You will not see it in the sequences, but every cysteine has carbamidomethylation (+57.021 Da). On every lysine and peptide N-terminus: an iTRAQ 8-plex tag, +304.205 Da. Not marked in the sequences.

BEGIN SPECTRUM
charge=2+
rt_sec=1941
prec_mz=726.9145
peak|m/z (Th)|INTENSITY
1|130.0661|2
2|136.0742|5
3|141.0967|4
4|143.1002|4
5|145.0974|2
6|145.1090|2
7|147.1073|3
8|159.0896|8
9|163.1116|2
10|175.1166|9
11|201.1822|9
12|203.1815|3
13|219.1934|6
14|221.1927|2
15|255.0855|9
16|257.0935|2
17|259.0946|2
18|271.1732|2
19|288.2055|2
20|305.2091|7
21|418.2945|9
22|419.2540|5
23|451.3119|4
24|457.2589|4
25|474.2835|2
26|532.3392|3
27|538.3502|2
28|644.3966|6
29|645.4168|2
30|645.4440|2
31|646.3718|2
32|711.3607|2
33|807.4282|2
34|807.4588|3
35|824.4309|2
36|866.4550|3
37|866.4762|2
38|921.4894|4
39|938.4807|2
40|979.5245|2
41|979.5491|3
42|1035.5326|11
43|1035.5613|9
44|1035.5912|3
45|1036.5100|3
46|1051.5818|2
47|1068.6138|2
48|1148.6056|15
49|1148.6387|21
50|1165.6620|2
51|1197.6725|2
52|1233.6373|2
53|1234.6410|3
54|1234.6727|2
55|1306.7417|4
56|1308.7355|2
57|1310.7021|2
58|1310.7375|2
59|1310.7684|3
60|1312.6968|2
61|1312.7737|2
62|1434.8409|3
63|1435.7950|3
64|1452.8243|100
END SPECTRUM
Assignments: 175.1166: y1+, 288.2055: y2+, 474.2835: y3+, 644.3966: y5+, 807.4588: y6+, 921.4894: y7+, 1035.5326: y8+, 418.2945: b1+, 532.3392: b2+, 646.3718: b3+, 866.4762: b5+, 979.5491: b6+, 271.1732: y2-NH3+, 457.2589: y3-NH3+, 1148.6056: b7-NH3+, 1452.8243: precursor+, 136.0742: imm. Y, 159.0896: imm. W
Hits:
- INNYGIWLR (prob. 0.99)
PTMs: only the fixed ones

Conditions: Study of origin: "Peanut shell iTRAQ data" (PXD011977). In terms of species, the sample is from Arachis hypogaea. Recorded for this sample: run type: fraction series; material: shell; extract: high-pH reversed-phase peptide fraction; itraq channels: mixed treatment conditions. The protease used was trypsin. The measurements were made on TripleTOF 5600.